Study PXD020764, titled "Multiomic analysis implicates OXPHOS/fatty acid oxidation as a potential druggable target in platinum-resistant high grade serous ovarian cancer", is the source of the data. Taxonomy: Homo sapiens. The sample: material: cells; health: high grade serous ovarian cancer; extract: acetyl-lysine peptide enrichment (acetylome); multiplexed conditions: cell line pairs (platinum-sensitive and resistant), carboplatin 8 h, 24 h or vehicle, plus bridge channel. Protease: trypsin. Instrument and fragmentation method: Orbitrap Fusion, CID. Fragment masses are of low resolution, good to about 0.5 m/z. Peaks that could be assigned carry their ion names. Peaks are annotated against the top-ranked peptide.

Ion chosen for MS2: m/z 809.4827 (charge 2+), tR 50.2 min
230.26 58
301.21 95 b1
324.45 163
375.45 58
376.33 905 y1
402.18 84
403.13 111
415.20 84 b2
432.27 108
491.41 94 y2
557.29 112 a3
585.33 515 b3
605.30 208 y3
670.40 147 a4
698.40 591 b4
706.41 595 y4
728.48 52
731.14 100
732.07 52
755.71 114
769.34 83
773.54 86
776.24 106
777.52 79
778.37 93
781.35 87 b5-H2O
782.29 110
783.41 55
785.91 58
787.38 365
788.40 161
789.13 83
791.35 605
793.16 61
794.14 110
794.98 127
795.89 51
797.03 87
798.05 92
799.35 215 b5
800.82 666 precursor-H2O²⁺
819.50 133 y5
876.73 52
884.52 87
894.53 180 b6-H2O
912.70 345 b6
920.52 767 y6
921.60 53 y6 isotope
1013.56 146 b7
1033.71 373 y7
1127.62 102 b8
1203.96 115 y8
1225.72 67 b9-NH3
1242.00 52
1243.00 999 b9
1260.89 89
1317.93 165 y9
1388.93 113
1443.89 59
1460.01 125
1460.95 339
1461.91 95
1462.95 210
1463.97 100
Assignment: [+229.1629]-ANK[+42.0106]ITITNDK[+229.1629]
Confidence: high, 99%
Error: +0.3 ppm
Intensity explained: 63%